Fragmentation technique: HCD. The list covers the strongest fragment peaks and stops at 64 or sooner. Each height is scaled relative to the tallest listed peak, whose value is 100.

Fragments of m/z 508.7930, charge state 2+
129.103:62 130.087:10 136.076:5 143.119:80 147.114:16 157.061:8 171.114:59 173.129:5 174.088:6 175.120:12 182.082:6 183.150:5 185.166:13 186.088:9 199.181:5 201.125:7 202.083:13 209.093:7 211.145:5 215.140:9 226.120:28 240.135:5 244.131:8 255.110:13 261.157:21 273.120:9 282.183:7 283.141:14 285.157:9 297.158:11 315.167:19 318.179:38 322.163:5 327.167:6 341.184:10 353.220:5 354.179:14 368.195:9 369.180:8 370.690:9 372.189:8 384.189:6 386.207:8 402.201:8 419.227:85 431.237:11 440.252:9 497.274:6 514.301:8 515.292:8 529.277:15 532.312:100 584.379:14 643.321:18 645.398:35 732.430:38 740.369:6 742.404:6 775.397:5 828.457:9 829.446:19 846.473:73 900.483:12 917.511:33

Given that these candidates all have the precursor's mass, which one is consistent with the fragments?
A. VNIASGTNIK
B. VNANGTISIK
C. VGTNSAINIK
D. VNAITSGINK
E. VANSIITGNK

Result: E, VANSIITGNK.

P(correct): 99%
Peak identities:
147.114  y1
261.157  y2
318.179  y3
419.227  y4
532.312  y5
645.398  y6
732.430  y7
846.473  y8
917.511  y9
171.114  b2
285.157  b3
372.189  b4
129.103  y1-H2O
130.087  y1-NH3
244.131  y2-NH3
402.201  y4-NH3
514.301  y5-H2O
828.457  y8-H2O
829.446  y8-NH3
900.483  y9-NH3
354.179  b4-H2O
143.119  a2
173.129  internal SI-CO
174.088  internal NS-CO
186.088  internal AN
201.125  internal SI
202.083  internal NS
215.140  internal IT
255.110  internal ANS-H2O
273.120  internal ANS
297.158  internal NSI-H2O
315.167  internal NSI
386.207  internal ANSI